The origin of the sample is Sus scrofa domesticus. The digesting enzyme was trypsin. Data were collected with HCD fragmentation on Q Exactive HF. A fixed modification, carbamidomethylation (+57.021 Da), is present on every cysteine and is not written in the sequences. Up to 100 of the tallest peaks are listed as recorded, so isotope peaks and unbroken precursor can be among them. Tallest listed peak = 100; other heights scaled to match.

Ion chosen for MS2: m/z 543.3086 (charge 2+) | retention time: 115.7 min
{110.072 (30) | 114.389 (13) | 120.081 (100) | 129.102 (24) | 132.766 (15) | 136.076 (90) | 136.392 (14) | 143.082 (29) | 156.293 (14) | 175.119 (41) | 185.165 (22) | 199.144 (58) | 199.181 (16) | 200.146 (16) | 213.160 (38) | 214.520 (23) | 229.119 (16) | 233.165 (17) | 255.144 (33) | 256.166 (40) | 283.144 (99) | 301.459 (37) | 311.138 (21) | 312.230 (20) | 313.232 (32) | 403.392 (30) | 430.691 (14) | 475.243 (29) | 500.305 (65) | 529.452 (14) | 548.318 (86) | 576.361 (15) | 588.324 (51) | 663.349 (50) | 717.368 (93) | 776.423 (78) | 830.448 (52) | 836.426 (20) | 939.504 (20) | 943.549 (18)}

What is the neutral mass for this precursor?
1084.603 Da [(m/z − 1.00728) × 2].

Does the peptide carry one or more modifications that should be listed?
No, none.

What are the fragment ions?
143.082: b2+; 175.119: y1+; 256.166: b3+; 475.243: y3+; 588.324: y4+; 717.368: y5+; 830.448: y6+; 943.549: y7+

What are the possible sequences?
AALLELWNR
Reliability: 0.99

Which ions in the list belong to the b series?
b2 and b3.